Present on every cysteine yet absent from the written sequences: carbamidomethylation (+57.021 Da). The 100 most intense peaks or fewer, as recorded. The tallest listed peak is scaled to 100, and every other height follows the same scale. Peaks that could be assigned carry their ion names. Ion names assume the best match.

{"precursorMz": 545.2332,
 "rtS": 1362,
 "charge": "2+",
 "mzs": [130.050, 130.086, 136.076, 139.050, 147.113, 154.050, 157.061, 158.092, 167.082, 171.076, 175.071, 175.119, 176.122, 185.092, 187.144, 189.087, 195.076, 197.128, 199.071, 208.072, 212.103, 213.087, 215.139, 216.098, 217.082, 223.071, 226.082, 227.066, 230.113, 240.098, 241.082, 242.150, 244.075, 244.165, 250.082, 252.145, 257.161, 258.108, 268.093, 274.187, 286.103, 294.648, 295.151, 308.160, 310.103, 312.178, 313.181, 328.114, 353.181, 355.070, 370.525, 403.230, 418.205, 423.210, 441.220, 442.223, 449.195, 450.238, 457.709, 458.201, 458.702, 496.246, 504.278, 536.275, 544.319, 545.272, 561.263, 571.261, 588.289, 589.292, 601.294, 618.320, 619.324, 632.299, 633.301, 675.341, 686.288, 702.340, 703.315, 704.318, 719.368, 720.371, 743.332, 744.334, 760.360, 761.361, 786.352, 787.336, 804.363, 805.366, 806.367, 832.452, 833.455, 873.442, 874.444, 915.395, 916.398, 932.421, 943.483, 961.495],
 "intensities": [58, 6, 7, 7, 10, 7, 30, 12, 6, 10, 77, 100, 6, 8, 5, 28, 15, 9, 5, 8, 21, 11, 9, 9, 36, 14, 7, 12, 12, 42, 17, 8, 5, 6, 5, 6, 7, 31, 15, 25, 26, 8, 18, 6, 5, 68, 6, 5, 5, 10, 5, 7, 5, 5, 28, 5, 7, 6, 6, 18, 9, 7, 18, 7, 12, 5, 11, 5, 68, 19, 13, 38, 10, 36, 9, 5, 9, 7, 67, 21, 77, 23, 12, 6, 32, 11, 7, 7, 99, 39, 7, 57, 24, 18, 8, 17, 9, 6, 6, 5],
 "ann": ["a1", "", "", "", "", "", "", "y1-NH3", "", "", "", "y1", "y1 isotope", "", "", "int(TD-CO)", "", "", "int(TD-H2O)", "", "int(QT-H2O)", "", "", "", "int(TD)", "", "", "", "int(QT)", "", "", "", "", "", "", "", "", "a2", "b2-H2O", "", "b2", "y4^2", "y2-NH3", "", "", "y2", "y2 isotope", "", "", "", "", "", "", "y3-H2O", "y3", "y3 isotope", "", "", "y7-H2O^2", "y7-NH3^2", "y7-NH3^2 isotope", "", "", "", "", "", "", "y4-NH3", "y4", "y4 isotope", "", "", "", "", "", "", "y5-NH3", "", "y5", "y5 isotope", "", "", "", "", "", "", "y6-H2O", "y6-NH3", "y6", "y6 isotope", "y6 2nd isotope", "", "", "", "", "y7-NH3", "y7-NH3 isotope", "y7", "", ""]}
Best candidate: (ac)-DQTDFEHR
Confidence: near certain, 99%
Also possible: none
Modified residues: acetylation on the N-terminus; Molecular formula: C45H64N14O18; Calculated monoisotopic mass: 1088.4523 Da; Backbone bonds with an ion: 7 of 7; Protein match: ATP-dependent 6-phosphofructokinase, muscle type (PFKM, P08237); Taxon: Homo sapiens; Observed mass: 1088.452 Da; Order taken from the database: none

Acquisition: Sample organism: Homo sapiens. Sample details: clinical group: histologically normal; time: fetal; material: heart; extract: SDS-PAGE gel protein fractionation; method: gel fractionation, LTQ Orbitrap Velos; fraction: 11. Proteolysis: trypsin. Fragmentation = HCD.